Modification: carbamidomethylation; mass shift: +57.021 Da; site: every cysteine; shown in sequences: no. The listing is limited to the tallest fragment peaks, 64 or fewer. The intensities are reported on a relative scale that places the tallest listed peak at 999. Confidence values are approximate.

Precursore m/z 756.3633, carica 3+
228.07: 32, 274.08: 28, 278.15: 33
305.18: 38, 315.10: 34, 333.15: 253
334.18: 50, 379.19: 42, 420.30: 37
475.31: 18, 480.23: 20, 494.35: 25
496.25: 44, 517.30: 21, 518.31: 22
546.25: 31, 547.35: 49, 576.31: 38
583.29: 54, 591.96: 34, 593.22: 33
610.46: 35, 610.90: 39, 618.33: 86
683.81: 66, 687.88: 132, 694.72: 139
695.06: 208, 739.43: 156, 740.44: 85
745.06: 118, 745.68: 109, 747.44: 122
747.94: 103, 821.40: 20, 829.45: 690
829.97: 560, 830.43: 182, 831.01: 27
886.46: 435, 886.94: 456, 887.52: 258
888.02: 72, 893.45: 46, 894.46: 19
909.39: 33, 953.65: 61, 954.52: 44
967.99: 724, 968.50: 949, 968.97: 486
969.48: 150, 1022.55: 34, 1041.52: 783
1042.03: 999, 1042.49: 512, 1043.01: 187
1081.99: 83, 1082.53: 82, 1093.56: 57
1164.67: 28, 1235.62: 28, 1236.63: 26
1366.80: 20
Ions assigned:
* 475.31 = y3
* 546.25 = y4
* 379.19 = y6++
* 687.88 = y12++
* 745.68 = y13++
* 829.45 = y15++
* 886.46 = y16++
* 967.99 = y17++
* 1041.52 = y18++
* 695.06 = y18+++
* 333.15 = b3
* 496.25 = b4
* 610.46 = b5
* 893.45 = b8
* 739.43 = y6-H2O
* 315.10 = b3-H2O
* 593.22 = b5-NH3
* 305.18 = a3
* 740.44 = y6-H2O isotope
* 894.46 = b8 isotope
Best candidate: NAFYNPADGGTRFVPNAHYR, highly likely
Molecular formula: C102H143N31O29
Calculated mass: 2266.0668 Da
Share of listed intensity explained: 38%
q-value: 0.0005
Measured neutral mass: 2266.068 Da

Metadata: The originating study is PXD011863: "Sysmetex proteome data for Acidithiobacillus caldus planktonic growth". The sample analysed here came from Acidithiobacillus caldus. Conditions of this sample: material: planktonic cells. The sample was digested using trypsin. The peptides were measured on LTQ Orbitrap Elite. Expect fragment mass errors of up to 0.5 m/z.